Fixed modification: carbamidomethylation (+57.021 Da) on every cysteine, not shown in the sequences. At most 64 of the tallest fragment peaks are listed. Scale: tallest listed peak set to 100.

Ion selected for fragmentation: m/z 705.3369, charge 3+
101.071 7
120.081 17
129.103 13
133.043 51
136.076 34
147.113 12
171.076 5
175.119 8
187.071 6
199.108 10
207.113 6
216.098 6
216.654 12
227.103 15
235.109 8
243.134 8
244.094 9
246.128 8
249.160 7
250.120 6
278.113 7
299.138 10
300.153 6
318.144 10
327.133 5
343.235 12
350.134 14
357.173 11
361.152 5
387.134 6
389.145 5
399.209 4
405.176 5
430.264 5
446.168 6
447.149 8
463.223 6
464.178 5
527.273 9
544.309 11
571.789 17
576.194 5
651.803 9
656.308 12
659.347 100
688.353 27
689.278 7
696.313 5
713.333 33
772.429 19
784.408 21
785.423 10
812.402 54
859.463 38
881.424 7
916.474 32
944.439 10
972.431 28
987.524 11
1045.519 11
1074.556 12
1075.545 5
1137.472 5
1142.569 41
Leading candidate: RNQQEGVCPEGSIDNSPVK - near certain, 99%
Theoretical neutral mass: 2112.9858 Da
Error: +1.4 ppm
Matched intensity: 51%
Bond coverage: 13 of 18
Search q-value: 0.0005
Source protein: Serotransferrin (Tf, Q921I1)
Position in protein: 343-361
Taxon: Mus musculus
Order not shown by the fragments: R1-Q3, G11-S12, I13-D14, P17-V18
Identified fragments: immonium Q 101.07 | y1-H2O 129.10 | immonium C(cam) 133.04 | y1 147.11 | int EG 187.07 | int PE-CO 199.11 | int PE 227.10 | y3 343.24 | b6^2+ 357.17 | int CPE 387.13 | b3 399.21 | y4 430.26 | int EGVC 446.17 | b4 527.27 | y5 544.31 | y11^2+ 571.79 | y12^2+ 651.80 | b5 656.31 | b6-NH3 696.31 | b6 713.33 | y7 772.43 | a7 784.41 | b7 812.40 | y9 916.47 | a8 944.44 | b8 972.43 | y10 1045.52 | y11 1142.57

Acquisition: The study's record names Homo sapiens and Mus musculus. Peptides were generated by digestion with trypsin. Fragmentation was carried out by HCD.